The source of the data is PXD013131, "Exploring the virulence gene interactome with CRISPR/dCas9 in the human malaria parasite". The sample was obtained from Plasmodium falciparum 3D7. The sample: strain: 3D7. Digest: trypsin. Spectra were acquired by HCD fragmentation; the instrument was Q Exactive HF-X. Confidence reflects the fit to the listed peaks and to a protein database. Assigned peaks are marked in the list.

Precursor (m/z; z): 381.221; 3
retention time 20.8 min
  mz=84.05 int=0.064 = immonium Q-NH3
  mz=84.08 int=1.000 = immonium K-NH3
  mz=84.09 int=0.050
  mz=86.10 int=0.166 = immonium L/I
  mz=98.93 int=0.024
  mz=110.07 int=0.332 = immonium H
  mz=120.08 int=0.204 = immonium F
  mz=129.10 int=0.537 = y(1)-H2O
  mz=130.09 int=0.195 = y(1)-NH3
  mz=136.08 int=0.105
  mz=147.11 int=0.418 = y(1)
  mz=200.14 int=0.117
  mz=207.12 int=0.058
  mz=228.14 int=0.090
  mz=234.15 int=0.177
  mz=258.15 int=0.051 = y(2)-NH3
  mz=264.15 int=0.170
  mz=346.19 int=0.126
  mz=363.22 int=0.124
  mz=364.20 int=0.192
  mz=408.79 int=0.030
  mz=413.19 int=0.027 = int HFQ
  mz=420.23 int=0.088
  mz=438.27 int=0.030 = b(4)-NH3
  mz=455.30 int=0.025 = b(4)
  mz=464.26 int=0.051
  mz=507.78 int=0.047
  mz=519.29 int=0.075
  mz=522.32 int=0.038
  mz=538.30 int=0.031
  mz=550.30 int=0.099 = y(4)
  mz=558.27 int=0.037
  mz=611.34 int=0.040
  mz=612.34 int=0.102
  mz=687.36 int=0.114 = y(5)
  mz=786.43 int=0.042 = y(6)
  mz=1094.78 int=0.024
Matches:
1. KNLVHFQQK, probability 99%
Mods: none
Theoretical neutral mass: 1140.6404 Da
Backbone bonds with an ion: 4 of 8
Organism: Plasmodium falciparum
Precursor neutral mass: 1140.641 Da
Residues whose order the peaks leave open: K1-L3, F6-Q8